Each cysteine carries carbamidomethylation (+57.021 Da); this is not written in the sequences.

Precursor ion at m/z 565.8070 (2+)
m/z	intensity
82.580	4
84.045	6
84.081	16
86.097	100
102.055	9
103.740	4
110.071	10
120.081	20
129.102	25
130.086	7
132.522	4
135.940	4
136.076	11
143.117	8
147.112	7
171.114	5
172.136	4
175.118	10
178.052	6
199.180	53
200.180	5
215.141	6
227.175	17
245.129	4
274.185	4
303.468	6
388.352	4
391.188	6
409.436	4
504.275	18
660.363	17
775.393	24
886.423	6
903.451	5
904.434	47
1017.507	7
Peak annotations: y_1 175.118, y_3 391.188, y_4 504.275, y_6 660.363, y_7 775.393, y_8 904.434, y_9 1017.507, b_2 227.175, y_8-H2O 886.423, a_2 199.180, imm(E-H2O) 84.045, imm(L/I) 86.097, imm(E) 102.055
Peptide call: LLEDGVISER
Posterior probability: 99%
Mods: none; Elemental formula: C48H83N13O18; Intensity explained: 65%; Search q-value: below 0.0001; Protein match: Transcriptional regulator CtsR (BATR1942_19025, A0ABN3ZL18); Protein positions: 106-115; Taxon: Bacillus atrophaeus; Order taken from the database: G5-V6, S8-E9

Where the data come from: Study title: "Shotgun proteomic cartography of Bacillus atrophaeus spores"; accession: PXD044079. The sample originates from Bacillus atrophaeus ATCC 9372. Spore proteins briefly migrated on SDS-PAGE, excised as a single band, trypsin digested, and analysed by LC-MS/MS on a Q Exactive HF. The sample: strain: ATCC 9372; material: spores; extract: SDS-PAGE single band, trypsin digest. Proteolytic enzyme: trypsin. MS/MS acquired on Q Exactive HF.